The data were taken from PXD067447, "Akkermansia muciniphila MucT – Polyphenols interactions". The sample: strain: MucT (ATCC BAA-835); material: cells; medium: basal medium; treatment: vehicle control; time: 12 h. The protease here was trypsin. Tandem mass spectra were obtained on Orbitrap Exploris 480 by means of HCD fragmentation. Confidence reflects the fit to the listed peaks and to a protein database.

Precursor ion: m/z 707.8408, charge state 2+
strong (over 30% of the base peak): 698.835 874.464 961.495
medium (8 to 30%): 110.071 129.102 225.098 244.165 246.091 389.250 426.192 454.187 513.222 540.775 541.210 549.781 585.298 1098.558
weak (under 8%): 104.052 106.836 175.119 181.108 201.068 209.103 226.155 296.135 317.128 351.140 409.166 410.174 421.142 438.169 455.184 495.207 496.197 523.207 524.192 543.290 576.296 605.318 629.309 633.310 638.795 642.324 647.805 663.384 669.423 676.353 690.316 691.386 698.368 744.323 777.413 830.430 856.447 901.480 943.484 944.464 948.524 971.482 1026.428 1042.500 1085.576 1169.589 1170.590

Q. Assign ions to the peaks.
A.
mz,ion
175.12,y1+ +R
389.25,y3+ +TL
605.32,y5+ +TD
676.35,y6+ +A
777.41,y7+ +T
874.46,y8+ +P
961.50,y9+ +S
1098.56,y10+ +H
549.78,y10++
1169.59,y11+ +A
585.30,y11++
642.32,y12++ +N
246.09,b2+ +MN
317.13,b3+ +A
454.19,b4+ +H
1026.43,b10+
856.45,y8-H2O+
943.48,y9-H2O+
944.46,y9-NH3+
540.78,y10-H2O++
576.30,y11-H2O++
633.31,y12-H2O++
523.21,b5-H2O+
524.19,b5-NH3+
426.19,a4+
698.84,parent-H2O++
181.11,internal AH-CO
209.10,internal AH
225.10,internal HS
296.14,internal AHS
104.05,imm(M)
110.07,imm(H)
1170.59,y11+ isotope

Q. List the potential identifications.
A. MNAHSPTATDTLR, 99%

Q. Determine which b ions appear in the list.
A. b2, b3, b4 and b10.

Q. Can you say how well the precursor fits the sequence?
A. The error is 0.0 ppm, given a calculated m/z of 707.8408.

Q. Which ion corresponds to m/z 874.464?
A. m/z 874.464 is assigned as y8+, that is, the last 8 residues (PTATDTLR), charge 1+.

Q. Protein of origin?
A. Adenosine 5'-phosphosulfate reductase (cysH, B2URN9), residues 1 to 13.